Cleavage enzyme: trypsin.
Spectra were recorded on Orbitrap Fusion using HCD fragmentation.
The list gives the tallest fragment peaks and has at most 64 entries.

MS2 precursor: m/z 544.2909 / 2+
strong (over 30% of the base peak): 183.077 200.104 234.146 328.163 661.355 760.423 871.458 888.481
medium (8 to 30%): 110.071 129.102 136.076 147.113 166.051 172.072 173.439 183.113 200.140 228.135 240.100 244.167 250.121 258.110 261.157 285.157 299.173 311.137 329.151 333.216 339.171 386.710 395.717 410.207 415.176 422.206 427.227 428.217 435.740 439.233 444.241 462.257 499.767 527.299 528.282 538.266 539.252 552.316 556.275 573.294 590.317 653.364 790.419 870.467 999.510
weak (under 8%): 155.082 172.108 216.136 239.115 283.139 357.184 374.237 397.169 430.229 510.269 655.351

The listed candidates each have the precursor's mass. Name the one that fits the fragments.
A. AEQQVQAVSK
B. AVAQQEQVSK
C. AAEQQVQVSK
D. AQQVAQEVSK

Select D (AQQVAQEVSK).

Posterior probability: 99%
Matched peaks: y1-H2O (129.10), y1 (147.11), a2 (172.11), b2-NH3 (183.08), b2 (200.10), int. QV-CO (200.14), y2-H2O (216.14), int. QV (228.14), y2 (234.15), int. QE-H2O (240.10), int. QE (258.11), int. QVA (299.17), b3-NH3 (311.14), b3 (328.16), y3 (333.22), b4-NH3 (410.21), b4 (427.23), int. VAQE (428.22), y8-H2O++ (435.74), y4 (462.26), y9-H2O++ (499.77), y5-NH3 (573.29), y5 (590.32), y6 (661.36), y7 (760.42), y8-H2O (870.47), y8-NH3 (871.46), y8 (888.48), y9-NH3 (999.51)